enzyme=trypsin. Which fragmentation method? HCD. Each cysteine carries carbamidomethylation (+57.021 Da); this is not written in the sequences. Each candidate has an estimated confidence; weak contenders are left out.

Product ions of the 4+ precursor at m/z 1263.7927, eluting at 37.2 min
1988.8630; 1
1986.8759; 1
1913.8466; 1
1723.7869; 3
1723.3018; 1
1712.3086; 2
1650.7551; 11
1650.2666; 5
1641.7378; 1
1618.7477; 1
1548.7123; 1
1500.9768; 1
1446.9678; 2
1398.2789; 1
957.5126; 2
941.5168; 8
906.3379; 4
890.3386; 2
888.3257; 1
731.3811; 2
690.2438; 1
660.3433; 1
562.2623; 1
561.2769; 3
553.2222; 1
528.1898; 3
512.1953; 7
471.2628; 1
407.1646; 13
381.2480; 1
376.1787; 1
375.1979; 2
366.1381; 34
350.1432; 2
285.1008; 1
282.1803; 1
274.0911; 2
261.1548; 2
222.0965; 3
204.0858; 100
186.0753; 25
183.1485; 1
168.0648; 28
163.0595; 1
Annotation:
168.0648	ox HexNAc-2H2O
186.0753	ox HexNAc-H2O
204.0858	ox HexNAc
261.1548	y3
282.1803	PIA internal
285.1008	b2
366.1381	ox HexHexNAc
375.1979	y4
381.2480	VPIA internal
471.2628	y9^2
512.1953	ox HexHexNAcFuc
528.1898	ox Hex2HexNAc
561.2769	y5
660.3433	y6
731.3811	y7
888.3257	b7-H2O
906.3379	b7
941.5168	y9
1548.7123	Y0^2
1650.2666	Y1^2
1650.7551	Y1^2 13C
1913.8466	Y4^2
Putative peptide: M(+15.99)HYDQSQPPYYNVTAMNVPIAVWNGGK, glycosylated (about 1956 Da of glycan, composition uncertain)
Est. probability: 90%